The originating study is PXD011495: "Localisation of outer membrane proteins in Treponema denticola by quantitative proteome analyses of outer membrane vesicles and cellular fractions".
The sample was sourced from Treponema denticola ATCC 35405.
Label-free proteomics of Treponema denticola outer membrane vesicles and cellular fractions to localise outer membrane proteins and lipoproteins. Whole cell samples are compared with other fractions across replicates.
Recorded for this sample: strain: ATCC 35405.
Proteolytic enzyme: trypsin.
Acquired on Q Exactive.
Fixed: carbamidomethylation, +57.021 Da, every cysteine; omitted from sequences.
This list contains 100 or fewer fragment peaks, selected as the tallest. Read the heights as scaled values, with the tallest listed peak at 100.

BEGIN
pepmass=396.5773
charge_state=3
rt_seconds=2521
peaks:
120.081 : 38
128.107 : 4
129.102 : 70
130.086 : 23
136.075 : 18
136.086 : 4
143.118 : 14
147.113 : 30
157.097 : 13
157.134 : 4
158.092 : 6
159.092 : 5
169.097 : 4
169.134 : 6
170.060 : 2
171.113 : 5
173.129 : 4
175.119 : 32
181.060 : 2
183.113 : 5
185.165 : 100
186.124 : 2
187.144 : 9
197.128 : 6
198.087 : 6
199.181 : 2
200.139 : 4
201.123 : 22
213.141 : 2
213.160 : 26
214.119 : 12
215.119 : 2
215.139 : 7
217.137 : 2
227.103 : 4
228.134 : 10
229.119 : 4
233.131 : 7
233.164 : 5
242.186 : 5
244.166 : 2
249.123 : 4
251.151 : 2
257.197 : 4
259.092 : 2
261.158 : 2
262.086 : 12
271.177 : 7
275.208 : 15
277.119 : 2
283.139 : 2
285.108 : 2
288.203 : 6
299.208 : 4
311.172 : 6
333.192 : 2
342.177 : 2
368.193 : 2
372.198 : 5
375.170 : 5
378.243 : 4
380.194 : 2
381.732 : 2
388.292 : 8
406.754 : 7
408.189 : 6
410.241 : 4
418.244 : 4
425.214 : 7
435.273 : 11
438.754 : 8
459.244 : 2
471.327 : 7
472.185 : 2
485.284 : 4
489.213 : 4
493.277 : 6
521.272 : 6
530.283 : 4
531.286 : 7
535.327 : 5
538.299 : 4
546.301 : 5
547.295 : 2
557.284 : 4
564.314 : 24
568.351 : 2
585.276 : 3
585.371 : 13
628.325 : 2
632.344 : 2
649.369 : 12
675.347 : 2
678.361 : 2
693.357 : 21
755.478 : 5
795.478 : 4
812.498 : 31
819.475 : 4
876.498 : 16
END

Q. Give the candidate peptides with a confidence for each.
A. VIVGGLNM[Oxidation]IKK
Probability correct: 99%

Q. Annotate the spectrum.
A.
129.102	y1-H2O
130.086	y1-NH3
147.113	y1
185.165	a2
213.160	b2
214.119	internal-VGG
228.134	internal-GGL
257.197	y2-H2O
275.208	y2
342.177	internal-GGLN
375.170	internal-LNM[Oxidation]
378.243	y7-CH4SO 2+
381.732	y6 2+
388.292	y3
406.754	y8-CH4SO 2+
410.241	y7 2+
438.754	y8 2+
471.327	y4-CH4SO
535.327	y4
585.371	y5-CH4SO
632.344	y5-NH3
649.369	y5
755.478	y7-CH4SO
812.498	y8-CH4SO
819.475	y7
876.498	y8

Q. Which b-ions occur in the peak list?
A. b2.

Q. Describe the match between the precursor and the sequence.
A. The theoretical value, m/z 396.5775, yields a relative error of -0.6 ppm.

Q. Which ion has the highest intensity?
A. Peak at m/z 185.165, assigned a2: the first 2 residues (VI), charge 1+, minus CO.

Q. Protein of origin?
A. Large ribosomal subunit protein uL24 (rplX, Q73PM1), residues 37 to 47.